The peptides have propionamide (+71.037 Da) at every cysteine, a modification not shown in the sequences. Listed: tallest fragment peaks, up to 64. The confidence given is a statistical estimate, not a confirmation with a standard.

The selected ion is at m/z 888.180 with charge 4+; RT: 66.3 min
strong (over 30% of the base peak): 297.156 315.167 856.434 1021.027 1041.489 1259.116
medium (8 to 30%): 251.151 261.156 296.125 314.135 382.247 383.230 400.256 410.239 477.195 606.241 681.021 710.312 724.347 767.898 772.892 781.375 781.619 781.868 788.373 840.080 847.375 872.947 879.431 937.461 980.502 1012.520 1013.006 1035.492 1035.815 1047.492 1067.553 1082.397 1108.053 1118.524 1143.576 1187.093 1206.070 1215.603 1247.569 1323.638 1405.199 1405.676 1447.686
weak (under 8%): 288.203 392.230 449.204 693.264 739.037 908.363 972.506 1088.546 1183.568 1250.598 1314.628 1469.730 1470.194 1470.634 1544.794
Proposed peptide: LNSLPSEYESGSACPAQTVHYRPINLSSSENK [strong, 90%]
Mods: only the fixed ones
Elemental formula: C151H237N43O54S
Calculated monoisotopic mass: 3548.6842 Da
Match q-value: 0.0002
Protein match: Pleckstrin homology domain-containing family A member 5 (PLEKHA5, Q9HAU0)
Neutral mass: 3548.691 Da
Order taken from the database: L1-S3, P5-Y8, A16-Q17, T18-V19, H20-R22, P23-E30, N31-K32
Annotation: 261.156 is y2, 296.125 is PSE-H2O internal, 297.156 is b3-H2O, 314.135 is PSE internal, 315.167 is b3, 410.239 is b4-H2O, 606.241 is PSEYE internal, 681.021 is y18+++, 724.347 is b7-NH3, 739.037 is y19+++, 772.892 is y13++, 872.947 is y15++, 972.506 is y17++, 1012.520 is y18-NH3++, 1021.027 is y18++, 1041.489 is y28+++, 1088.546 is y10, 1108.053 is y19++, 1143.576 is y20++, 1187.093 is y21++, 1215.603 is y22++, 1250.598 is y23-NH3++, 1259.116 is y23++, 1314.628 is y24-H2O++, 1323.638 is y24++, 1544.794 is y13

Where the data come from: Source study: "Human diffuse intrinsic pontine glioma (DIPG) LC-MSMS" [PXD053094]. Taxon: Homo sapiens. Conditions of this sample: material: anti-Flag immunoprecipitate from whole-cell lysate; extract: Flag affinity pull-down, SDS-PAGE gel bands. The enzyme used for digestion was trypsin. Fragmentation: HCD; instrument: Q Exactive HF.